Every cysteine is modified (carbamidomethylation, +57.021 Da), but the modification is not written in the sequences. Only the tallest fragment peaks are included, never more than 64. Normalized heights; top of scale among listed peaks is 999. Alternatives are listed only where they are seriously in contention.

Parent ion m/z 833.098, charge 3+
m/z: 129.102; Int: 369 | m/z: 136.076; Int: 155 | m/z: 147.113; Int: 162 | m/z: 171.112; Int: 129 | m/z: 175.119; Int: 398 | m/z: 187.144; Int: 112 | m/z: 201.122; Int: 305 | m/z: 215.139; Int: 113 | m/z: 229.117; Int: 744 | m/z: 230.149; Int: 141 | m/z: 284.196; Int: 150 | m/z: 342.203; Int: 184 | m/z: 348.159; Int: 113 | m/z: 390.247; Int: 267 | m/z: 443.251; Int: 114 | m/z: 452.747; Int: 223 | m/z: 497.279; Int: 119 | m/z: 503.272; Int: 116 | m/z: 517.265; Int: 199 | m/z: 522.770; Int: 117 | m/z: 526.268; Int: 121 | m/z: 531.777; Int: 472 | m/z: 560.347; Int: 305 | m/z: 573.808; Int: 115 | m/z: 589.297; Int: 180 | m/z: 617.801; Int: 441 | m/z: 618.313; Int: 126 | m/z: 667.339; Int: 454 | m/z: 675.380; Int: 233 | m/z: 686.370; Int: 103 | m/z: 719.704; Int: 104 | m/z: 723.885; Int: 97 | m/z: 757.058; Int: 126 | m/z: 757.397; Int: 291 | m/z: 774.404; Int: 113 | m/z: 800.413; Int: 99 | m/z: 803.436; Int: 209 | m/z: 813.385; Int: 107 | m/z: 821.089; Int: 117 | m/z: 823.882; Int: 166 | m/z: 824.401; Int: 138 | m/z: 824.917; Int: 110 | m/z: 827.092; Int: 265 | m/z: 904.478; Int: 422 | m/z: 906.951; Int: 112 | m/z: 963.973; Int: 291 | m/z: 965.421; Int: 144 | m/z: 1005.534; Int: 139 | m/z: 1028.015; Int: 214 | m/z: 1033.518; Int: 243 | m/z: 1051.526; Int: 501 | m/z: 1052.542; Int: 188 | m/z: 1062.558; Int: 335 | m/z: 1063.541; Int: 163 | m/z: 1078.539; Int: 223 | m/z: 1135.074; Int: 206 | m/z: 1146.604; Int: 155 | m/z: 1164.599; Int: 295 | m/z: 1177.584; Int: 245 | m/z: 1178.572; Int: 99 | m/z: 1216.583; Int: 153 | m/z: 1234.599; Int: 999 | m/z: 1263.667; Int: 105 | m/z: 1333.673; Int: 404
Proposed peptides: {"VELTKDYTTIVGDGTTQDAVSKR": 0.99}
Modifications: none
Formula: C106H177N29O40
Source protein: RuBisCO large subunit-binding protein subunit beta, chloroplastic (AXG93_3040s1370, A0A176VZV5)
Protein positions: 390-412
Measured neutral mass: 2496.272 Da
Ions assigned:
| m/z | ion |
|---|---|
| 175.119 | y1+ |
| 390.247 | y3+ |
| 560.347 | y5+ |
| 675.380 | y6+ |
| 803.436 | y7+ |
| 904.478 | y8+ |
| 452.747 | y8++ |
| 1005.534 | y9+ |
| 503.272 | y9++ |
| 1062.558 | y10+ |
| 531.777 | y10++ |
| 1177.584 | y11+ |
| 589.297 | y11++ |
| 1234.599 | y12+ |
| 617.801 | y12++ |
| 1333.673 | y13+ |
| 667.339 | y13++ |
| 723.885 | y14++ |
| 774.404 | y15++ |
| 824.917 | y16++ |
| 963.973 | y18++ |
| 1028.015 | y19++ |
| 1078.539 | y20++ |
| 1135.074 | y21++ |
| 757.058 | y21+++ |
| 229.117 | b2+ |
| 342.203 | b3+ |
| 443.251 | b4+ |
| 686.370 | b6+ |
| 1051.526 | b9+ |
| 526.268 | b9++ |
| 1164.599 | b10+ |
| 1263.667 | b11+ |
| 522.770 | y10-H2O++ |
| 1216.583 | y12-H2O+ |
| 1033.518 | b9-H2O+ |
| 517.265 | b9-H2O++ |
| 1146.604 | b10-H2O+ |
| 573.808 | b10-H2O++ |
| 201.122 | a2+ |
| 827.092 | prec-H2O+++ |
| 171.112 | AV internal |
| 187.144 | LT-CO internal |
| 215.139 | LT internal |
| 230.149 | TK internal |
| 136.076 | imm Y |
| 757.397 | y21+++ iso1 |

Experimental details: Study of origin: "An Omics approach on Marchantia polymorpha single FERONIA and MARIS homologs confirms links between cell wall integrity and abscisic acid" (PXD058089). Sample: Marchantia polymorpha. Experimental condition: run type: fraction series; material: thallus with rhizoids; pooled conditions: Tak-1, Tak-2, Mpfer-1, Mpmri-1; extract: strong cation exchange fractionation; fraction: SCX fraction 7. The digesting enzyme was trypsin. Data were collected with HCD fragmentation on Q Exactive Plus.